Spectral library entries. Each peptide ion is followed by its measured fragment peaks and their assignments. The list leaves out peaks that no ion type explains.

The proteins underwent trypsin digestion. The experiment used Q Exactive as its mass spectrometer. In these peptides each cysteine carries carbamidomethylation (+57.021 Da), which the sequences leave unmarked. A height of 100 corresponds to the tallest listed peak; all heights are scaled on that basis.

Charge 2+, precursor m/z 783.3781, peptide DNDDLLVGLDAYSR
175.120;13% y1|230.077;23% b2|460.134;18% b4|496.252;18% y4
781.382;100% y7|880.448;62% y8|993.530;32% y9
Estimated probability: 0.99

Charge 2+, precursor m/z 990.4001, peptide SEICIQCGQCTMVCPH
101.072;2% Imm-Q|110.072;21% Imm-H|133.043;32% Imm-C(cam)|156.077;100% y1
189.087;17% a2|217.082;71% b2|235.119;30% y2-H2O|246.127;43% int IC-CO
253.130;61% y2|274.122;41% int IC|289.096;4% int QC|330.166;29% b3
346.118;11% int QCG|395.152;3% y3-H2O|402.180;10% int CIQ|413.160;31% y3
462.203;3% a4|472.184;3% b4-H2O|474.176;3% int QCGQ|490.198;16% b4
492.191;4% int CTMV|512.223;5% y4|603.281;3% b5|643.262;7% y5
744.316;5% y6|904.346;5% y7|1089.414;6% y9|1249.448;28% y10
1360.481;8% y11-NH3
Estimated probability: 0.99